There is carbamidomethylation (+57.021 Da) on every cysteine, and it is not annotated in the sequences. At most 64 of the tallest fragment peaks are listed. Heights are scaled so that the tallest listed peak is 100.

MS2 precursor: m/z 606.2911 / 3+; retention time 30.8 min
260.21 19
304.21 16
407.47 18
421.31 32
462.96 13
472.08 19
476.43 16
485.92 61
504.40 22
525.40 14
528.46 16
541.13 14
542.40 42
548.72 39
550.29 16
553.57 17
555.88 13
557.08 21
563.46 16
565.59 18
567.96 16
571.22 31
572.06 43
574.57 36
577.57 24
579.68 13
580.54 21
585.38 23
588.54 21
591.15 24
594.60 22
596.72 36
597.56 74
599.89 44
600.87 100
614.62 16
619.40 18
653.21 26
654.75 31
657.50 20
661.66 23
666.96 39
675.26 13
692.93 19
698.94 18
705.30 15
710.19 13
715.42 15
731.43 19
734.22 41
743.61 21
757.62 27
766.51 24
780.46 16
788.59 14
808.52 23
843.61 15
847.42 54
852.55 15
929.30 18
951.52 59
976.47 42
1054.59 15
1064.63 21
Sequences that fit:
* YRKQQHELDDAEER, probability 95%
Precursor mass error: +0.8 ppm | Share of listed intensity explained: 26% | Cleavages seen: 7 of 13 | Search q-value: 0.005 | Taxon: Pogona vitticeps | Neutral mass: 1815.851 Da | Residues whose order the peaks leave open: Y1-H6, E13-R14
Ions assigned: 485.92 b7++ | 847.42 y7 | 599.89 b9++ | 542.40 b8++ | 976.47 y8 | 734.22 y6 | 421.31 b6++ | 757.62 b12++ | 504.40 y4 | 657.50 b10++ | 692.93 b11++ | 619.40 y5 | 304.21 y2

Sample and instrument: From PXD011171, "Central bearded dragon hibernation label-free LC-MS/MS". Sample source (organism): Pogona vitticeps. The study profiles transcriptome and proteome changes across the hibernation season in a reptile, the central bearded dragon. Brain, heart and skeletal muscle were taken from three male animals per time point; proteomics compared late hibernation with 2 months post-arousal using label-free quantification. Protease used: trypsin. Source instrument: Orbitrap Fusion Lumos. Fragment masses are of low resolution, good to about 0.5 m/z.